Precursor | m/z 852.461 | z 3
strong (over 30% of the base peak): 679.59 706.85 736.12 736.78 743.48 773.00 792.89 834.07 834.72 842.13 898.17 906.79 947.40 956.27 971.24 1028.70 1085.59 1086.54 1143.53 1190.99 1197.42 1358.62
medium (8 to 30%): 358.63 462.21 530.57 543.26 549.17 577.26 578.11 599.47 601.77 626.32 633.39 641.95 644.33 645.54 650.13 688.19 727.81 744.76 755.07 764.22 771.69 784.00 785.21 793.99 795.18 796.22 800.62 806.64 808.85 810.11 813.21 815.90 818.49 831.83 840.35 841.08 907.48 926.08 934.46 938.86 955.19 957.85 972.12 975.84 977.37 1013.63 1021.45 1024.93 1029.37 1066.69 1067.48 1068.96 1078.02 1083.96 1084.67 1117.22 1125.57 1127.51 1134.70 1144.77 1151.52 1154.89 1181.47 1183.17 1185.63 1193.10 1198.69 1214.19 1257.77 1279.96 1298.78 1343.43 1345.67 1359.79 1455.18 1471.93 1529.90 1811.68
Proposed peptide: LDKDSEGLILLTNDGDIVNEILR (prob. 0.99)
Mods: none
Elemental formula: C110H187N29O40
Bond coverage: 12 of 22
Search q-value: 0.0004
Protein match: Pseudouridine synthase (C8U37_11830, A0A2T5IEI8)
Protein positions: 98-120
Organism: Trichococcus patagoniensis
Explained peaks:
ion	m/z
b11^2	599.47
y5-H2O	626.32
y5	644.33
b12^2	650.13
y12^2	679.59
b6	688.19
b13^2	706.85
y13^2	736.12
y6	743.48
b14^2	764.22
b15-H2O^2 or y14-H2O^2	784.00
y14^2 or b15^2	792.89
b8-H2O or y15-H2O^2	840.35
b17^2	906.79
y17^2	934.46
b18-H2O^2	947.40
b18^2	956.27
y8 or b9	971.24
b19^2	1013.63
y9	1028.70
b20^2	1078.02
b10	1084.67
y10-H2O or b21-H2O^2	1125.57
b21^2	1134.70
y10	1143.53
b22^2	1190.99
b11	1197.42
y11	1257.77
b12	1298.78
y12	1358.62
y12 isotope	1359.79

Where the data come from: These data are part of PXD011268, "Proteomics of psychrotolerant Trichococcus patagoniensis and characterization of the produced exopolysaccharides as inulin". This one is from Trichococcus patagoniensis. The proteins were cleaved with trypsin. Measured on LTQ Orbitrap (CID). MS2 resolution: low (0.5 m/z tolerance).